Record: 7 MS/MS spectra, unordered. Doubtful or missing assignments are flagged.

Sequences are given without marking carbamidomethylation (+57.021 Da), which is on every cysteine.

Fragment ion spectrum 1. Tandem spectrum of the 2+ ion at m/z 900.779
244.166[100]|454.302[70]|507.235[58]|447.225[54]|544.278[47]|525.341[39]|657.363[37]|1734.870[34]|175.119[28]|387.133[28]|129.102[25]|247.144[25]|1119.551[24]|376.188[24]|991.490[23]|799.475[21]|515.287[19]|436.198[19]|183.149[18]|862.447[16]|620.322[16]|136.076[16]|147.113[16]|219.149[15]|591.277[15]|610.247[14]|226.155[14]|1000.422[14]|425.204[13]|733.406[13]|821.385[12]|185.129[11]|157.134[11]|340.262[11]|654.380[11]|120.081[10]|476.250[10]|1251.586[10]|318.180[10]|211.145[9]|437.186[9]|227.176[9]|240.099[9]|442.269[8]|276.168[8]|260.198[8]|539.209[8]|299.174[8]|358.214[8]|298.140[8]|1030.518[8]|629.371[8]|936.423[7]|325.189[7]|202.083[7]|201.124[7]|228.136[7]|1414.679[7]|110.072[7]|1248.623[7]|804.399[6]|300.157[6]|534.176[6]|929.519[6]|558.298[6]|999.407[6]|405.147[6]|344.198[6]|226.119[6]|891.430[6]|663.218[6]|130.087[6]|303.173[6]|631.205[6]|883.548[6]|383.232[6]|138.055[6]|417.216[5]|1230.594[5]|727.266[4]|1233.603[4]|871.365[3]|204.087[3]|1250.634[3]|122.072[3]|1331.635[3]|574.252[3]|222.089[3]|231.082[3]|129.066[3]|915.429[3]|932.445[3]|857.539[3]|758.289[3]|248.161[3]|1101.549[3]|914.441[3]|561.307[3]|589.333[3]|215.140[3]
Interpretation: no peptide assigned

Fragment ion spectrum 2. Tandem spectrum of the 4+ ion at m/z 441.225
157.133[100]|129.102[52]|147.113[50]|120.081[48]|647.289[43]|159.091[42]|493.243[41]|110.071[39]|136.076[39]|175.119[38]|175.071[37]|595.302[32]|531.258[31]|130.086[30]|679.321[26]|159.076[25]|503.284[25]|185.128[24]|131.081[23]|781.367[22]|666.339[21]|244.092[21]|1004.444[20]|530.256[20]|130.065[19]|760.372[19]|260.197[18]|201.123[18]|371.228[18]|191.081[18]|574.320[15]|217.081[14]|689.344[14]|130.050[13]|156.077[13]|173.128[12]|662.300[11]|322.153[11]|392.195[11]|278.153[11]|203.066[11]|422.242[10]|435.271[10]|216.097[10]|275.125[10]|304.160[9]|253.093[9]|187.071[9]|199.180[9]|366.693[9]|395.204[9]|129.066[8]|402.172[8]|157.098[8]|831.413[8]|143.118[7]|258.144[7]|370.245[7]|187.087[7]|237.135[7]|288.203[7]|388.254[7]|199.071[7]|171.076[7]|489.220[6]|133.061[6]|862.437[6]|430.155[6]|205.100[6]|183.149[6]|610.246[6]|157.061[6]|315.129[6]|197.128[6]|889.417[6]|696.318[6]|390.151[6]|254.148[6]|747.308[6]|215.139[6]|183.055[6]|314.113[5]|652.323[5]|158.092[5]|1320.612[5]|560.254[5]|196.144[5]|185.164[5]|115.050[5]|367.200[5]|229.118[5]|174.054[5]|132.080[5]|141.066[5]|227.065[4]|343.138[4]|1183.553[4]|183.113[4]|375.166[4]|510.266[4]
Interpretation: ALSAVHHDLEDADQIK
ID confidence: almost certain, 99%
Fragment assignments:
- 147.113: y1 +K
- 260.197: y2 +I
- 388.254: y3 +Q
- 503.284: y4 +D
- 574.320: y5 +A
- 689.344: y6 +D
- 1183.553: y10
- 1320.612: y11 +H
- 185.128: b2 +AL
- 831.413: b8
- 129.102: y1-18
- 130.086: y1-17
- 370.245: y3-18
- 371.228: y3-17
- 254.148: b3-18
- 157.133: a2
- 258.144: internal SAV
- 315.129: internal ADQ
- 390.151: internal HHD
- 395.204: internal SAVH
- 430.155: internal DADQ
- 489.220: internal VHHD
- 110.071: immonium H

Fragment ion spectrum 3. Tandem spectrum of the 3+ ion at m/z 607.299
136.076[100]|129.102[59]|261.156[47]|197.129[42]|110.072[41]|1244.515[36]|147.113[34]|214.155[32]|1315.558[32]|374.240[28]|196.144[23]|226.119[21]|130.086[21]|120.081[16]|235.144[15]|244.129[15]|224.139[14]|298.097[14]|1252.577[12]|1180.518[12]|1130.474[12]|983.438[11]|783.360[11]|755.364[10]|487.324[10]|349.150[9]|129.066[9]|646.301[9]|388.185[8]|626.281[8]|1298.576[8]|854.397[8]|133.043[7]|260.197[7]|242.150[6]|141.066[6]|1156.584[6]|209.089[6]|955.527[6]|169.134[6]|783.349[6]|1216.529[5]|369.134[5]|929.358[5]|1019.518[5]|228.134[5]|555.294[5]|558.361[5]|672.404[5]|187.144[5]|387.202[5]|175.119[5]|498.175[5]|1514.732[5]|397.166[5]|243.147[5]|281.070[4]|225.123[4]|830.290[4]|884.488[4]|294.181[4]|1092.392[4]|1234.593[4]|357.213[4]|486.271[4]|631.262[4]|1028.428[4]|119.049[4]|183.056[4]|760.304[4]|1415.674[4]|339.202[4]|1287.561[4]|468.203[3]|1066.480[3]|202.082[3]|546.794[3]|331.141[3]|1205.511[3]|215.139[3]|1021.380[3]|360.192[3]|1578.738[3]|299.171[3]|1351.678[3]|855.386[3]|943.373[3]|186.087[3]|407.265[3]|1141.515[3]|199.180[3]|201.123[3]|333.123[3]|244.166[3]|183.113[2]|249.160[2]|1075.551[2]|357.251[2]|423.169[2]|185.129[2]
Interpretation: QLYVCHAEM(+15.99)NAILNK
ID confidence: almost certain, 99%
Fragment assignments:
- 147.113: y1 +K
- 261.156: y2 +N
- 374.240: y3 +L
- 487.324: y4 +I
- 244.166: y4^2
- 558.361: y5 +A
- 672.404: y6 +N
- 1019.518: y9 +AEM(+15.99)
- 1156.584: y10 +H
- 1415.674: y12 +VC
- 1578.738: y13 +Y
- 242.150: b2 +QL
- 129.102: y1-18
- 130.086: y1-17
- 243.147: y2-18
- 244.129: y2-17
- 357.213: y3-17
- 884.488: y8-64
- 955.527: y9-64
- 1351.678: y12-64
- 1514.732: y13-64
- 224.139: b2-18
- 225.123: b2-17
- 387.202: b3-18
- 388.185: b3-17
- 486.271: b4-18
- 646.301: b5-18
- 783.360: b6-18
- 854.397: b7-18
- 855.386: b7-17
- 983.438: b8-18
- 1130.474: b9-18
- 1244.515: b10-18
- 1315.558: b11-18
- 214.155: a2
- 185.129: internal AI
- 186.087: internal NA
- 228.134: internal LN
- 298.097: internal CH
- 299.171: internal NAI
- 333.123: internal M(+15.99)NA
- 369.134: internal CHA
- 397.166: internal VCH
- 423.169: internal YVC
- 468.203: internal VCHA
- 498.175: internal CHAE
- 110.072: immonium H
- 133.043: immonium C(cam)
- 136.076: immonium Y

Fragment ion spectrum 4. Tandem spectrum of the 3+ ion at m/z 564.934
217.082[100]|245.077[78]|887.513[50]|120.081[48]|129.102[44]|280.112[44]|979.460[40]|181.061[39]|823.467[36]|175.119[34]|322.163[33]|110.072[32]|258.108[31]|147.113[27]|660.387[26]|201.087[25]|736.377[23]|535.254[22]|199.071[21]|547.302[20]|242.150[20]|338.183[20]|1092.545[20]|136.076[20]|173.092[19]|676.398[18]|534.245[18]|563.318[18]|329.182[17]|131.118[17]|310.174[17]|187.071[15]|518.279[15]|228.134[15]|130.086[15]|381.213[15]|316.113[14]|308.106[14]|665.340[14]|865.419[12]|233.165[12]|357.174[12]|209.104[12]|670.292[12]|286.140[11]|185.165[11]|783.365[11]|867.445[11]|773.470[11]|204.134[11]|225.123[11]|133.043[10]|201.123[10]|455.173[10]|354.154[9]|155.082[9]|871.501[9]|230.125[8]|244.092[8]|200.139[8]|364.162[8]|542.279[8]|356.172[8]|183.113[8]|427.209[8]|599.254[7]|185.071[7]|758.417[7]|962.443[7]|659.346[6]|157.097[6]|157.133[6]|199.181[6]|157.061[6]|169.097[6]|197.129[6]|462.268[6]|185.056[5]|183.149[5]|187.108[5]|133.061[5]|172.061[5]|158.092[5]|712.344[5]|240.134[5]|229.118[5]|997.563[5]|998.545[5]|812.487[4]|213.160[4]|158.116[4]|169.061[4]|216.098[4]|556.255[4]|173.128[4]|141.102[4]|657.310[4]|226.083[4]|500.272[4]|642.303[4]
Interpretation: DEAEGVINEAFHAYK
ID confidence: almost certain, 99%
Fragment assignments:
- 147.113: y1 +K
- 310.174: y2 +Y
- 381.213: y3 +A
- 665.340: y5 +FH
- 736.377: y6 +A
- 865.419: y7 +E
- 979.460: y8 +N
- 1092.545: y9 +I
- 245.077: b2 +DE
- 316.113: b3 +A
- 129.102: y1-18
- 130.086: y1-17
- 962.443: y8-17
- 217.082: a2
- 258.108: internal AEG
- 286.140: internal EGV
- 356.172: internal AFH
- 357.174: internal INE
- 427.209: internal AFHA
- 110.072: immonium H
- 120.081: immonium F
- 136.076: immonium Y

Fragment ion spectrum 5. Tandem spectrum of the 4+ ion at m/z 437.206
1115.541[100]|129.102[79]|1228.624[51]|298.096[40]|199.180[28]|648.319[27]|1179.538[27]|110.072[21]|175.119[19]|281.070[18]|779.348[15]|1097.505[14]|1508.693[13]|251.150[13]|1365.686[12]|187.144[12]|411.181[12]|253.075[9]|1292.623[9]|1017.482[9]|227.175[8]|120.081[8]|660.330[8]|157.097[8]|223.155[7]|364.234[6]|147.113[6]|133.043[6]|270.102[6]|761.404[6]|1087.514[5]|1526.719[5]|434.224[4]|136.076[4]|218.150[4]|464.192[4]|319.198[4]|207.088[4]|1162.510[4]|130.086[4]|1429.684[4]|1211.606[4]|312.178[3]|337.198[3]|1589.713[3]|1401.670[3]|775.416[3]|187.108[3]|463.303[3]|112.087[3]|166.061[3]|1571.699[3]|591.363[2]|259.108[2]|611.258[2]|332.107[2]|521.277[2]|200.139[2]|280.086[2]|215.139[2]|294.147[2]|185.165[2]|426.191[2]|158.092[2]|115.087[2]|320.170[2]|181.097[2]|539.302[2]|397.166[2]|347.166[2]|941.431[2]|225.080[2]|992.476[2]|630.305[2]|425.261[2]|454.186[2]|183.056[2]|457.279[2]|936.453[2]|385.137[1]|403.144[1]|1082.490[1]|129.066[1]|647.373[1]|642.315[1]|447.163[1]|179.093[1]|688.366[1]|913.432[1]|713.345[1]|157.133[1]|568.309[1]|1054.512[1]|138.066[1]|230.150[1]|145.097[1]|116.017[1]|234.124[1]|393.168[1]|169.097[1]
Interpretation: GVCHLPM(+15.99)RPAFCER
ID confidence: almost certain, 99%
Fragment assignments:
- 175.119: y1 +R
- 464.192: y3 +CE
- 611.258: y4 +F
- 779.348: y6 +PA
- 1082.490: y8 +M(+15.99)R
- 1179.538: y9 +P
- 1292.623: y10 +L
- 1429.684: y11 +H
- 1589.713: y12 +C
- 157.097: b2 +GV
- 454.186: b4 +CH
- 1571.699: b13
- 158.092: y1-17
- 447.163: y3-17
- 1115.541: y9-64
- 1162.510: y9-17
- 1228.624: y10-64
- 1365.686: y11-64
- 129.102: a2
- 426.191: a4
- 397.166: internal VCH
- 411.181: internal CHL
- 110.072: immonium H
- 112.087: immonium R-17
- 120.081: immonium F
- 133.043: immonium C(cam)

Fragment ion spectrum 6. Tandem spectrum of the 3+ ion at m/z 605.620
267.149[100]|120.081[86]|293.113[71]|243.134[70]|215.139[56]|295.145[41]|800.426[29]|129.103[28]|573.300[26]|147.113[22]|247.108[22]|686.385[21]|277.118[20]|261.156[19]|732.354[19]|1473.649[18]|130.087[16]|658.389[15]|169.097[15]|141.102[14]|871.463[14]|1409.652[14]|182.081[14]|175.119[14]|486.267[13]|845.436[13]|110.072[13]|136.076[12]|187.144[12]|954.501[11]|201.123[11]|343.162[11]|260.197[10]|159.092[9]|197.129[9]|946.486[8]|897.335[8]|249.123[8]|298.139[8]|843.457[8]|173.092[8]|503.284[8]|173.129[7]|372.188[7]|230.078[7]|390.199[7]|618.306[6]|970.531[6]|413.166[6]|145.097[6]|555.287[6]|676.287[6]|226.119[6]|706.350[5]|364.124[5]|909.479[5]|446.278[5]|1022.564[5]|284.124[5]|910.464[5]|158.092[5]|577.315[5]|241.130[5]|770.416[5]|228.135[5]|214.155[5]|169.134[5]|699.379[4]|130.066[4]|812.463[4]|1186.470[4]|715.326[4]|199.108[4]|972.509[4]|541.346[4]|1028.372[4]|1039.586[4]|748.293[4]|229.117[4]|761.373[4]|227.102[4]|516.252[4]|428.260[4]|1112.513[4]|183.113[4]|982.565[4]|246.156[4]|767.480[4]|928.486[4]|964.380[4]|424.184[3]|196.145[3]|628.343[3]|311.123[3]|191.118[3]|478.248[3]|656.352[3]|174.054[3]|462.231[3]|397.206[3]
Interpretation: LEVPAEDAM(+15.99)HEMWLK
ID confidence: almost certain, 98%
Fragment assignments:
- 147.113: y1 +K
- 260.197: y2 +L
- 446.278: y3 +W
- 577.315: y4 +M
- 1473.649: y12
- 243.134: b2 +LE
- 129.103: y1-18
- 130.087: y1-17
- 1112.513: y9-64
- 1409.652: y12-64
- 676.287: b12-18^2
- 215.139: a2
- 110.072: immonium H
- 159.092: immonium W

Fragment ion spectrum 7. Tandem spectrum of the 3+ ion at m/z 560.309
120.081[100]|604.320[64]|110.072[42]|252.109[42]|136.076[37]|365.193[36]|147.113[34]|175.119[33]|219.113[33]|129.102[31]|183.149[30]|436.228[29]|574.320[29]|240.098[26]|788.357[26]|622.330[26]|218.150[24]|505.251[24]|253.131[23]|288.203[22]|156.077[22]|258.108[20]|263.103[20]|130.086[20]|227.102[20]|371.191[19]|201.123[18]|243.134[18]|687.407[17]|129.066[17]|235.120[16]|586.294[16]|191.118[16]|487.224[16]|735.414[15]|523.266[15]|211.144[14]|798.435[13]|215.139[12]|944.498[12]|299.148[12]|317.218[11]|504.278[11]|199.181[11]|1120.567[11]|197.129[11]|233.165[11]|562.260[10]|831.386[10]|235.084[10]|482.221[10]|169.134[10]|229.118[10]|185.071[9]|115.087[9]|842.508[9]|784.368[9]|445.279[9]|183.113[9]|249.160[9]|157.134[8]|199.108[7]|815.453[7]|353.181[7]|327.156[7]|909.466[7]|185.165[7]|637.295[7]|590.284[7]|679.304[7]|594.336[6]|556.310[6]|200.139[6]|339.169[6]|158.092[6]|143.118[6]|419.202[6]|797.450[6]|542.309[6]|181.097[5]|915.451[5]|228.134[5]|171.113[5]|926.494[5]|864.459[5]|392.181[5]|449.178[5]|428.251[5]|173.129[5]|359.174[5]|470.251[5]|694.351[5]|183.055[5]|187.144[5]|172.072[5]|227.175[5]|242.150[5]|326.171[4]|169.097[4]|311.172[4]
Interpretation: NHIASVIEQLEQVAK
ID confidence: almost certain, 99%
Fragment assignments:
- 147.113: y1 +K
- 218.150: y2 +A
- 317.218: y3 +V
- 445.279: y4 +Q
- 574.320: y5 +E
- 687.407: y6 +L
- 815.453: y7 +Q
- 944.498: y8 +E
- 252.109: b2 +NH
- 365.193: b3 +I
- 436.228: b4 +A
- 523.266: b5 +S
- 622.330: b6 +V
- 735.414: b7 +I
- 864.459: b8 +E
- 129.102: y1-18
- 130.086: y1-17
- 200.139: y2-18
- 201.123: y2-17
- 428.251: y4-17
- 556.310: y5-18
- 797.450: y7-18
- 798.435: y7-17
- 926.494: y8-18
- 235.084: b2-17
- 419.202: b4-17
- 505.251: b5-18
- 253.131: b5-18^2
- 604.320: b6-18
- 594.336: a6
- 353.181: internal IEQ-18
- 371.191: internal IEQ
- 110.072: immonium H

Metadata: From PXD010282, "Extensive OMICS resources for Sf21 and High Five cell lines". Organisms in this study: Spodoptera frugiperda and Trichoplusia ni. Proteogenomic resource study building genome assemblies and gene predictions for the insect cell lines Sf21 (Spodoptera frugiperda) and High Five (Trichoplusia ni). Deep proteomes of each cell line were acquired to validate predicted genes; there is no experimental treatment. The peptides result from digestion with trypsin. These are deconvoluted peaks, so an ion of higher charge, the precursor included, can appear at its 1+ m/z.